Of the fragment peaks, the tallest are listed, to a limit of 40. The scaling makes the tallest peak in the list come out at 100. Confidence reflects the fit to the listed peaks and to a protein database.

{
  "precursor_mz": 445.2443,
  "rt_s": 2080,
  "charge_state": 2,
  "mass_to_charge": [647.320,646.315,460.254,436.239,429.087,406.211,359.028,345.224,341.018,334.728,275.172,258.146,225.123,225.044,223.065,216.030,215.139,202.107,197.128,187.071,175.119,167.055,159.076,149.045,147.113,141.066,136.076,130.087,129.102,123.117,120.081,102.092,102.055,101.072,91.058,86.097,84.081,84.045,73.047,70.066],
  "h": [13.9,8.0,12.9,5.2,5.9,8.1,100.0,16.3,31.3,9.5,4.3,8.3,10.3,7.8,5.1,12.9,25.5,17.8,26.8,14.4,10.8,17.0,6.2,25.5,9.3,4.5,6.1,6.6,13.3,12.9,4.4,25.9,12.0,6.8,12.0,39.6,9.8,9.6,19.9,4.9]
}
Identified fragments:
- 147.11: y1
- 275.17: y2
- 406.21: y3
- 129.10: y1-H2O
- 130.09: y1-NH3
- 258.15: y2-NH3
- 101.07: a1
- 436.24: precursor-H2O^2+
- 84.05: immonium E-H2O
- 84.08: immonium K-NH3
- 86.10: immonium L/I
- 102.06: immonium E
Peptide candidates:
1. QELLMQK: very likely, 90%
Modifications: none; Molecular formula: C38H68N10O12S; Monoisotopic mass: 888.4739 Da; Matched intensity: 22%; Backbone bonds with an ion: 3 of 6; Protein: Harmonin (Ush1c, Q9ES64); Organism: Mus musculus

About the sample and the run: Sampled organism(s): Mus musculus. Experimental condition: strain: C57BL/6; material: jejunum enterocytes. Cleavage enzyme: trypsin. Peptide fragmentation: HCD.